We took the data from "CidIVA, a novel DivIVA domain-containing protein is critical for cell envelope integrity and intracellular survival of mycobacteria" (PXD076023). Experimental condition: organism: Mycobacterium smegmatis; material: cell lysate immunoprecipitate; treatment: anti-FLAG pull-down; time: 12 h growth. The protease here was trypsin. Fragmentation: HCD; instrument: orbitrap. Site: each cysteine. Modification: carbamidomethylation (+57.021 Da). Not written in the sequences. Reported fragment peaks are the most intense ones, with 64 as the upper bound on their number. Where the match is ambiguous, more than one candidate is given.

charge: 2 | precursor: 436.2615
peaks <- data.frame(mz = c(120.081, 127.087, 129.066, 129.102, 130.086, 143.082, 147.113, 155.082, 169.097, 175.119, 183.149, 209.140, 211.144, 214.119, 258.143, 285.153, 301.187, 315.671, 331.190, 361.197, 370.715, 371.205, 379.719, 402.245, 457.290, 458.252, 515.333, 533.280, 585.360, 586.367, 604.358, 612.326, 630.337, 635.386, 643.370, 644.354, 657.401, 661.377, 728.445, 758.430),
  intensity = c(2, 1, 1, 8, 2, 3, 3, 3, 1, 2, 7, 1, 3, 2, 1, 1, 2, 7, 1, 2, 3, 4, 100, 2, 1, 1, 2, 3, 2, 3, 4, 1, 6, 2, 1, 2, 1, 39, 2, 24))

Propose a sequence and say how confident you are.
* LPGFRPGK (0.99)

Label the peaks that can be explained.
imm. F 120.081; internal PG-CO 127.087; y1-H2O 129.102; y1-NH3 130.086; y1 147.113; internal PG 155.082; a2 183.149; b2 211.144; y3 301.187; y6^2 331.190; internal GFR 361.197; y7-NH3^2 371.205; y7^2 379.719; y4 457.290; internal PGFR 458.252; y5 604.358; internal PGFRPG 612.326; y6-NH3 644.354; y6 661.377; y7 758.430

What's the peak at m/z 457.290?
Ion y4 is the peak at m/z 457.290: the last 4 residues (RPGK), charge 1+.

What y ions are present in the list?
y1, y3, y4, y5, y6 and y7.

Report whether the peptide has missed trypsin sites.
No missed cleavages.